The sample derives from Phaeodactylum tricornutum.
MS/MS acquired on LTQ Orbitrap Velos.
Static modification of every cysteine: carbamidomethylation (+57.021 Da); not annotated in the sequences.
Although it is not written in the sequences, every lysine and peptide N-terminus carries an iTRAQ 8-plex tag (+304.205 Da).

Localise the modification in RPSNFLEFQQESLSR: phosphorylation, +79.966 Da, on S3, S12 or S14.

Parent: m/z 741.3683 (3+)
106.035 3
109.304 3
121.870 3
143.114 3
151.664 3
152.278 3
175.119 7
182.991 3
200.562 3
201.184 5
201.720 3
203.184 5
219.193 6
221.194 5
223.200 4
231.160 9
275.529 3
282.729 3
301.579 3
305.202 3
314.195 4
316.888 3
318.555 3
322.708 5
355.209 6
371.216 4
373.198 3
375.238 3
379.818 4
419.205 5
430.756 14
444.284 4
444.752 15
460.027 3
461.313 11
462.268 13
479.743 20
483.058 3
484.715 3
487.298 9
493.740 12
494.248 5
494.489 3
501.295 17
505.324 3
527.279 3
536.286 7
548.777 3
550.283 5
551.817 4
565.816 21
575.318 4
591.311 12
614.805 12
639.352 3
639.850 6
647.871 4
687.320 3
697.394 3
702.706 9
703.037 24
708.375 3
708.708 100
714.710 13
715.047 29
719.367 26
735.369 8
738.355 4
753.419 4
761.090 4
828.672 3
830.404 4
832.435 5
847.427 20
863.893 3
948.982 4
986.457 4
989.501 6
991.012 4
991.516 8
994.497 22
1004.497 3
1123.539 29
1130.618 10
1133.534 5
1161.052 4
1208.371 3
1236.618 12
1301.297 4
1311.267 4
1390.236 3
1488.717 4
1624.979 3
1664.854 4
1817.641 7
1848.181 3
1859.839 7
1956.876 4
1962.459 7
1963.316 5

y6 at 719.367, y8 at 994.497 and y9 at 1123.539 will fit S3 but will not fit S12. A fit to y6 at 719.367, y8 at 994.497 and y9 at 1123.539 is obtained with S3 and not with S14. The site is S3, and the peptide is written RPS[+79.9663]NFLEFQQESLSR.

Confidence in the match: very strong, 99%
Fragment annotation: 175.12: y1, 231.16: b1++, 314.20: b3-H3PO4++, 371.22: b4-H3PO4++, 375.24: y3, 444.75: b5-H3PO4++, 461.31: b1, 462.27: y4, 493.74: b5++, 494.25: b5++ M+1, 501.30: b6-H3PO4++, 550.28: b6++, 565.82: b7-H3PO4++, 591.31: y5, 614.81: b7++, 639.35: b8-H3PO4++, 708.71: parent-H3PO4+++, 719.37: y6, 735.37: parent-H2O+++, 830.40: y7-NH3, 847.43: y7, 994.50: y8, 1123.54: y9, 1130.62: b7-H3PO4, 1236.62: y10